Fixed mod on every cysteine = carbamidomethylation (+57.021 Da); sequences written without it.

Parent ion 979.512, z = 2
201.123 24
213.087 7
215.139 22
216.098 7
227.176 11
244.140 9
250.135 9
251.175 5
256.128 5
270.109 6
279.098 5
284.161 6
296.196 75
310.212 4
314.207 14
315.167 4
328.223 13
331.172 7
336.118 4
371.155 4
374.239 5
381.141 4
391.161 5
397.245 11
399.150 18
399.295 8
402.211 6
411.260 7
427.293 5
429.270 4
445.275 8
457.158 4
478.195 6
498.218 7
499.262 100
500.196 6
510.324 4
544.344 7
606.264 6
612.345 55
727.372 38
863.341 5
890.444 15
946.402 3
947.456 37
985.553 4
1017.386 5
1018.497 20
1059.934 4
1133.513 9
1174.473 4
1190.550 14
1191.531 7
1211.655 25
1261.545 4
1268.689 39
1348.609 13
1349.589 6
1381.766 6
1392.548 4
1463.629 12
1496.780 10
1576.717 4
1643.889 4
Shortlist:
#1 VSQFDLGPEAQEIVANLK [highly likely]
Chemical formula: C87H140N22O29 | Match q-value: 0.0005 | Protein: ATP phosphoribosyltransferase regulatory subunit (hisZ, B1XPZ9) | Location: 222-239 | Order not fixed by the main ion series: V1-Q3, P8-E9, A10-I13, N16-K18
Peak annotations: 374.239 (y3); 445.275 (y4); 544.344 (y5); 985.553 (y9); 1211.655 (y11); 1268.689 (y12); 1381.766 (y13); 1496.780 (y14); 1643.889 (y15); 315.167 (b3)

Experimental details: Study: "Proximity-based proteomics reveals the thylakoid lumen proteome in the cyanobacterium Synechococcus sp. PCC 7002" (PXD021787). Species listed for the study: Synechococcus sp. and Picosynechococcus sp. PCC 7002. APEX2 proximity labelling was used to map the thylakoid lumen proteome of the cyanobacterium Synechococcus sp. PCC 7002. Biotinylated proteins from cells expressing lumen-targeted PsbU-APEX2 were compared with those from cells expressing cytoplasmic GFP-APEX2 (two independent samples each) by label-free proteomics. Experimental condition: strain: PCC 7002; material: cells; medium: A+ medium, 37 °C, continuous light; treatment: biotin-phenol 2.5 mM 30 min then H2O2 10 mM 1 min (APEX2 labelling); extract: streptavidin enrichment of biotinylated proteins, on-bead trypsin digest. Digested with trypsin. The instrument was Q Exactive HF-X. These are deconvoluted peaks, so an ion of higher charge, the precursor included, can appear at its 1+ m/z.